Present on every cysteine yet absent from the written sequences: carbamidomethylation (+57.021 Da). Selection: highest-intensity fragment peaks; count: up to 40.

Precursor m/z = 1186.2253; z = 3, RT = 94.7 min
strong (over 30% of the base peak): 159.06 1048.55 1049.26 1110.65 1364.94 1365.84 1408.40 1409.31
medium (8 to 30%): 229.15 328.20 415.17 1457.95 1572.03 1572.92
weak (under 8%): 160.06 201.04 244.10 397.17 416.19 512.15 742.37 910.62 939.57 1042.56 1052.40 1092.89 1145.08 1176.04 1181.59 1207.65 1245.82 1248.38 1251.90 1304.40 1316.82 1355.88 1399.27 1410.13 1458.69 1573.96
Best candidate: DLWPMVSPEDTQSLSFSEESPSKETSLDISSK
Certainty: 0.90
Mods: none
Mass error: +2.5 ppm
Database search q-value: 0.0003
Taxon: Mus musculus
Identified fragments:
- imm. W, 159.06
- a2, 201.04
- b2, 229.15
- b3-18, 397.17
- b3, 415.17
- b4, 512.15
- b6, 742.37
- y29^3+, 1048.55
- y30^3+, 1110.65
- y23^2+, 1251.90
- y25^2+, 1364.94
- y26-18^2+, 1399.27
- y26^2+, 1408.40
- y27^2+, 1457.95
- a13, 1458.69
- y29^2+, 1572.03

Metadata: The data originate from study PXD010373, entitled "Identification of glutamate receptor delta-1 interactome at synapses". Sample organism: Mus musculus. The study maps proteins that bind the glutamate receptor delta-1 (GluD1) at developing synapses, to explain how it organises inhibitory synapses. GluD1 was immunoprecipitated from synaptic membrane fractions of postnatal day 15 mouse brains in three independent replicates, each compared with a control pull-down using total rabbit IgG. Recorded for this sample: strain: Swiss; material: brain synaptic membrane fraction; time: postnatal day 15; extract: immunoprecipitation, on-bead tryptic digest. Enzyme used for proteolysis: trypsin. Fragmentation was carried out by HCD, with Orbitrap Fusion Lumos as the instrument. Fragment m/z values are accurate only to about 0.5.